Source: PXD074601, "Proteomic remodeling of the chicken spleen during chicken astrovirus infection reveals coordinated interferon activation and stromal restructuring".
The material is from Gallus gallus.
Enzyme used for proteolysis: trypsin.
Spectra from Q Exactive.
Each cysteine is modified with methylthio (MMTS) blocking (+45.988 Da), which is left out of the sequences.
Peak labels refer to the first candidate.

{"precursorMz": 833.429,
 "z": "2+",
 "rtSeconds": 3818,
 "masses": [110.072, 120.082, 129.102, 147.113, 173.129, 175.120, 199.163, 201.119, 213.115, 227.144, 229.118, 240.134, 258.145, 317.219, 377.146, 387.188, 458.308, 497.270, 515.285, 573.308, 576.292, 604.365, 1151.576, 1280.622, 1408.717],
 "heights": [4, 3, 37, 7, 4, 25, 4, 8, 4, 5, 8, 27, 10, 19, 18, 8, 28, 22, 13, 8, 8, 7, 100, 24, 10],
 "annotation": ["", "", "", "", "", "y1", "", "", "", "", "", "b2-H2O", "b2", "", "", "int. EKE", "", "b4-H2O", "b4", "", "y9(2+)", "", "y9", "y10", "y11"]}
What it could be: {"KEKEPEYMLITER": "probable"}
Modifications: none | Chemical formula: C73H120N18O24S | Calculated monoisotopic mass: 1664.8444 Da | Matched intensity: 60% | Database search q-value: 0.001 | Residues whose order the peaks leave open: K1-E2, P5-E12